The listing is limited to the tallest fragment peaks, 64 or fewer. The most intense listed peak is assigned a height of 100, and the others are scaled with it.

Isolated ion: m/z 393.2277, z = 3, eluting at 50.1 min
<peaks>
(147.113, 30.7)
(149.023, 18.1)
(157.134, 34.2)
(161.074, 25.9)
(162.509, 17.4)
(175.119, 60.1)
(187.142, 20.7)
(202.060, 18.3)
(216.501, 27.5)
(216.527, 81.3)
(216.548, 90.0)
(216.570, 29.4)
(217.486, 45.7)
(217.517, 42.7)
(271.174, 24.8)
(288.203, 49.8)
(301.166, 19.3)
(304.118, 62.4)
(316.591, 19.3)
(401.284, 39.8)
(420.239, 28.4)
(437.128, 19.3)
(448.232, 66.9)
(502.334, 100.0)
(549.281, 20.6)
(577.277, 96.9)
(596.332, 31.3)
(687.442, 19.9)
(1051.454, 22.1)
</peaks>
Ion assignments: y1 (175.119), y2 (288.203), y3 (401.284), y4 (502.334), b3 (301.166), b4 (448.232), b5 (577.277), y2-NH3 (271.174), a4 (420.239), a5 (549.281)
Sequences that fit:
- RGSFEVTLLR (prob. 0.99)
Modified residues: none; Formula: C52H88N16O15; Mass error: -0.2 ppm; Backbone bonds with an ion: 7 of 9; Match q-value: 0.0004; Species: Bos taurus; Precursor neutral mass: 1176.661 Da; Order not fixed by the main ion series: R1-S3

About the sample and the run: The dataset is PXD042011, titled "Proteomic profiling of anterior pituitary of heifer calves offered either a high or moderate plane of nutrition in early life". Sample source (organism): Bos taurus. Experimental condition: material: anterior pituitary; time: 21 weeks of age. Proteolysis was carried out with trypsin. Fragmentation: HCD; instrument: Q Exactive HF.